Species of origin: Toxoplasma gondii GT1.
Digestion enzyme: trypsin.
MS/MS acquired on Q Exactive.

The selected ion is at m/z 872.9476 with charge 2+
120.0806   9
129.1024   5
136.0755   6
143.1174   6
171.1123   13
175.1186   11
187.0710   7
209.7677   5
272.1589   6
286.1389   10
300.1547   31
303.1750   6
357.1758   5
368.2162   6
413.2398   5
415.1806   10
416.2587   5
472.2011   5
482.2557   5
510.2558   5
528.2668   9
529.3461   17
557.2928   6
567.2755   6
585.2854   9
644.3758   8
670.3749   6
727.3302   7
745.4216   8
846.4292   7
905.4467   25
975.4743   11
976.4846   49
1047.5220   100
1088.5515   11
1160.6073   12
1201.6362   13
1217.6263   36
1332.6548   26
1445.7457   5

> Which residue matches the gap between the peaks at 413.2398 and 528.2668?
The gap comes to 115.0270. The residue that fits is asparagine (N) with deamidation, residue mass 115.0269.

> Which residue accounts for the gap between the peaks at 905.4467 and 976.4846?
gap=71.0379; residue=alanine (A); residue mass=71.0371

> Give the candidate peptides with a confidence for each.
IGELN[Deamidated]GIAAC[Carbamidomethyl]TDLLQR
Assignment confidence: 99%
Other candidates: nothing close

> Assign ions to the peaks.
1047.5220 y9 | 976.4846 y8 | 1217.6263 y11 | 300.1547 b3 | 1332.6548 y12 | 905.4467 y7 | 529.3461 y4 | 171.1123 b2 | 1160.6073 y10 | 175.1186 y1 | 415.1806 int(GELN[Deamidated]) | 286.1389 int(LN[Deamidated]G) | 528.2668 b5 | 585.2854 b6 | 745.4216 y6 | 644.3758 y5 | 187.0710 int(GE) | 567.2755 b6-H2O | 272.1589 a3 | 143.1174 a2 | 303.1750 y2 | 557.2928 a6 | 510.2558 b5-H2O | 413.2398 b4 | 1445.7457 y13 | 416.2587 y3 | 357.1758 int(N[Deamidated]GIA)

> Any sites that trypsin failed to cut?
None were missed.

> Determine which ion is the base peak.
m/z 1047.5220 corresponds to y9, i.e. the last 9 residues (AACTDLLQR), charge 1+.

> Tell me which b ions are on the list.
b2, b3, b4, b5 and b6.